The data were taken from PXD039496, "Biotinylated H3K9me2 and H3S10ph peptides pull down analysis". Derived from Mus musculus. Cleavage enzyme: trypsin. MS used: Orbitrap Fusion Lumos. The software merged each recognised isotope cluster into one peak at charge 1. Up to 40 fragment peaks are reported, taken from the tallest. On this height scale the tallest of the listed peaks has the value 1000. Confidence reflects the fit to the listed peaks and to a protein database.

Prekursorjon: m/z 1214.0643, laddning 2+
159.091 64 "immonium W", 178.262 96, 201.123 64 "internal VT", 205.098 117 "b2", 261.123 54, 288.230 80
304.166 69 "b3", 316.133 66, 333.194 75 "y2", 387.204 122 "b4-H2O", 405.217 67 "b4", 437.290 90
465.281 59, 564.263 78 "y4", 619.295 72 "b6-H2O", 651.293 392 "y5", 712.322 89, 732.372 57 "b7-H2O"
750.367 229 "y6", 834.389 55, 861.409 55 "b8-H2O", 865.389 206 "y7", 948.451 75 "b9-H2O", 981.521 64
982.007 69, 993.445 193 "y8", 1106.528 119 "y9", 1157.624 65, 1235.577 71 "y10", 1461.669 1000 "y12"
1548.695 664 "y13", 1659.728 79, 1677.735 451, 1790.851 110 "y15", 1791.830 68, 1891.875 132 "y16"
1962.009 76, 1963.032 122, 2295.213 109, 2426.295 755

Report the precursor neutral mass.
First m/z − 1.00728, then × 2: 2426.114 Da.

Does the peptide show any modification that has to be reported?
Yes. Modification(s): carbamidomethylation on C18.

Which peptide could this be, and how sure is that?
GFVTMTLESPEEIQDVSC(+57.02)AWK
How sure: high, 99%

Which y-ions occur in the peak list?
y2, y4, y5, y6, y7, y8, y9, y10, y12, y13, y15 and y16.